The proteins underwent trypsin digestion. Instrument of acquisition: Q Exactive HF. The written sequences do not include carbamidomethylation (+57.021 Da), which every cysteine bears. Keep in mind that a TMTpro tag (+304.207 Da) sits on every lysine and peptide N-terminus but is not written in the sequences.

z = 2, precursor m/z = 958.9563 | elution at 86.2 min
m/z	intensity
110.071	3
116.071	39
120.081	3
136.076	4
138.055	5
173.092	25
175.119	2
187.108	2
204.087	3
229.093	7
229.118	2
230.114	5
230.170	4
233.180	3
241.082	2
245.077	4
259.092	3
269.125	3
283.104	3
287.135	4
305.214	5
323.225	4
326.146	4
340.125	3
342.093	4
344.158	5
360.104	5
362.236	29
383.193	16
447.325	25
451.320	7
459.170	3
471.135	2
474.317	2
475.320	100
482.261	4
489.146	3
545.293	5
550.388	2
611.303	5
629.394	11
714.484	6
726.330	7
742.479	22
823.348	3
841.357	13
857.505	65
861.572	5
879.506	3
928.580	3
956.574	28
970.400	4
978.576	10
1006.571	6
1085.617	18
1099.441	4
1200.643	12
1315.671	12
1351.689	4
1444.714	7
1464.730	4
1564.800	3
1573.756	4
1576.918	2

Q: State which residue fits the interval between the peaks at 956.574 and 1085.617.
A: Here the gap is 129.043, a match for glutamate (E) with its residue mass of 129.043.

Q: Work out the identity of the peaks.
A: 116.071 = y1; 173.092 = y2; 229.093 = int(GGGG); 229.118 = int(LD); 230.114 = y3; 241.082 = int(EE-H2O); 245.077 = int(ED); 259.092 = int(EE); 269.125 = y4-H2O; 287.135 = y4; 305.214 = cleaved tag; 342.093 = int(EDD-H2O); 344.158 = y5; 360.104 = int(EDD); 362.236 = b1; 383.193 = int(PGLD); 447.325 = a2; 459.170 = int(DVED); 475.320 = b2; 482.261 = int(PGLDV); 489.146 = int(EDDE); 611.303 = int(PGLDVE); 629.394 = b4; 714.484 = a5; 742.479 = b5; 857.505 = b6; 928.580 = a7; 956.574 = b7; 1085.617 = b8; 1200.643 = b9; 1315.671 = b10; 1444.714 = b11; 1573.756 = b12

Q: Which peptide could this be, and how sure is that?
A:
  GIPGLDVEDDEEGGGGP (prob. 99%)

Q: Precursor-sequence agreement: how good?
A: The theoretical m/z is 958.9559, which gives an error of +0.5 ppm.

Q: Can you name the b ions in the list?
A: b1, b2, b4, b5, b6, b7, b8, b9, b10, b11 and b12.